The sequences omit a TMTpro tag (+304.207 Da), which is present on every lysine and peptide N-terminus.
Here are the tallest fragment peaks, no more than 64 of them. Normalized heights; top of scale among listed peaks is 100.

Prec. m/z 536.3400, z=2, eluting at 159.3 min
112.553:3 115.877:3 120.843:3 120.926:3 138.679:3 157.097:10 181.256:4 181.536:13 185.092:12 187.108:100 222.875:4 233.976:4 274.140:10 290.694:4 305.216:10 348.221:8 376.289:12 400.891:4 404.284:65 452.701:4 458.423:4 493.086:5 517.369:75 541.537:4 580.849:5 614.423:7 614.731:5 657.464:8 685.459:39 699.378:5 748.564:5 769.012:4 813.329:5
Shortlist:
* VLPALSPA [99%]
Modified residues: only the fixed ones | Formula: C44[13C]7H87N9[15N]2O13 | Mass error: -0.5 ppm | Share of listed intensity explained: 77% | Bonds covered: 6 of 7 | Measured neutral mass: 1070.665 Da | Order not fixed by the main ion series: P7-A8
Labelled peaks: {"187.108": "y2", "274.140": "y3", "404.284": "b1", "517.369": "b2", "614.423": "b3", "685.459": "b4", "376.289": "a1", "657.464": "a4", "157.097": "int. SP-CO", "185.092": "int. SP", "305.216": "tag ion"}

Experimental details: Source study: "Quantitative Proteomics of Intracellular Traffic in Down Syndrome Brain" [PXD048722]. Organism of origin: Mus musculus. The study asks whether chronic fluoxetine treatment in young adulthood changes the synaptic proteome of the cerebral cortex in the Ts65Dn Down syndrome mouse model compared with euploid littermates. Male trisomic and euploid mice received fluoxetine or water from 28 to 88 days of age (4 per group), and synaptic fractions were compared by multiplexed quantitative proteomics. The proteins were cleaved with trypsin. The mass spectrometer used for acquisition was Orbitrap Fusion.